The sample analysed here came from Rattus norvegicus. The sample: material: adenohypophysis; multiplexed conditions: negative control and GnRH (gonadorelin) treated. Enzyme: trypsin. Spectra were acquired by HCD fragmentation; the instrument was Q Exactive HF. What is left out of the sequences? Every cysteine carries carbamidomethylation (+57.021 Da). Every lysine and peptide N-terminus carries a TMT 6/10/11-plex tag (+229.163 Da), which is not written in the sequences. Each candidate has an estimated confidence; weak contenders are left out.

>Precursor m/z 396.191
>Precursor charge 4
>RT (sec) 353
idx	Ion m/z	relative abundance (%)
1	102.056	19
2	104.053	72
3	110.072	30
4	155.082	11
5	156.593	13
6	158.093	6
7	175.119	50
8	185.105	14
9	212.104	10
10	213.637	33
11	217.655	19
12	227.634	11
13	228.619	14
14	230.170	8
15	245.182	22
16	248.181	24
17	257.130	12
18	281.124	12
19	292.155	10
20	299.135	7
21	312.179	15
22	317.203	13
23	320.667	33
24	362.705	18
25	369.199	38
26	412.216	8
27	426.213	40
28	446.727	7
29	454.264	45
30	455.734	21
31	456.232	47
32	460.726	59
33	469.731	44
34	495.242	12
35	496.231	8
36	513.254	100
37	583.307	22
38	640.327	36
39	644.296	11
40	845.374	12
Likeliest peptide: SHEGPGGSMGSGHR, 99%
Modifications: only the fixed ones; Chemical formula: C60[13C]4H101N22[15N]O22S; Calculated mass: 1580.7317 Da; Bond coverage: 12 of 13; Protein: Serine/threonine-protein phosphatase 1 regulatory subunit 10 (Ppp1r10, O55000); Location: 767-780; Organism: Rattus norvegicus; Neutral mass: 1580.735 Da
Peak assignments: imm(E) 102.056; imm(M) 104.053; imm(H) 110.072; int GP 155.082; y2^2+ 156.593; y1-NH3 158.093; y1 175.119; y3^2+ 185.105; int GPG 212.104; b2^2+ 227.634; y4^2+ 228.619; tag ion 230.170; y5^2+ 257.130; b3^2+ 292.155; int PGGS 299.135; y2 312.179; b1 317.203; b4^2+ 320.667; y3 369.199; b7^2+ 426.213; b2 454.264; y4 456.232; b8-H2O^2+ 460.726; b8^2+ 469.731; y5-H2O 495.242; y5-NH3 496.231; y5 513.254; b3 583.307; b4 640.327; y6 644.296; y9 845.374